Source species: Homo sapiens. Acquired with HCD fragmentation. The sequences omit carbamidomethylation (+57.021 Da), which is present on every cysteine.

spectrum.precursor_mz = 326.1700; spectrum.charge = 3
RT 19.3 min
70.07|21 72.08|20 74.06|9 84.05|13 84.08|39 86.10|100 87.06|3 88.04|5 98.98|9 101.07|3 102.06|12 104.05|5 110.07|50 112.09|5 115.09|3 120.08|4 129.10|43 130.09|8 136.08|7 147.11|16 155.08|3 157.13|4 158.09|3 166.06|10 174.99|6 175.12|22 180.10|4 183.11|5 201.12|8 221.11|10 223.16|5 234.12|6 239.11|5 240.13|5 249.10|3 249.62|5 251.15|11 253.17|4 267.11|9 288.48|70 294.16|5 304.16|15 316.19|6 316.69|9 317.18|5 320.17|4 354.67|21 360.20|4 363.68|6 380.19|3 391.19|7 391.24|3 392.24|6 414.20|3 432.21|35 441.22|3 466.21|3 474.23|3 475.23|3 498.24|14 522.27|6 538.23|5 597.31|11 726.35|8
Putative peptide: LHEVGHER (prob. 0.99)
PTMs: none
Formula: C41H65N15O13
Intensity explained: 62%
Cleavages seen: 7 of 7
Source protein: Liprin-alpha-1 (PPFIA1, Q13136)
Residues: 68-75
Species: Homo sapiens
Observed mass: 975.488 Da
Order taken from the database: none
Fragment ions: 72.08 -> imm. V, 84.05 -> imm. E-H2O, 86.10 -> imm. L/I, 102.06 -> imm. E, 110.07 -> imm. H, 112.09 -> imm. R-NH3, 158.09 -> y1-NH3, 175.12 -> y1, 221.11 -> y3++, 223.16 -> a2, 239.11 -> int(HE-CO), 240.13 -> b4++, 249.10 -> int(HE-H2O), 249.62 -> y4++, 251.15 -> b2, 267.11 -> int(HE), 288.48 -> y7+++, 294.16 -> int(VGH), 304.16 -> y2, 320.17 -> precursor-H2O+++, 354.67 -> y6-H2O++, 363.68 -> y6++, 380.19 -> b3, 432.21 -> y7++, 441.22 -> y3, 498.24 -> y4, 597.31 -> y5, 726.35 -> y6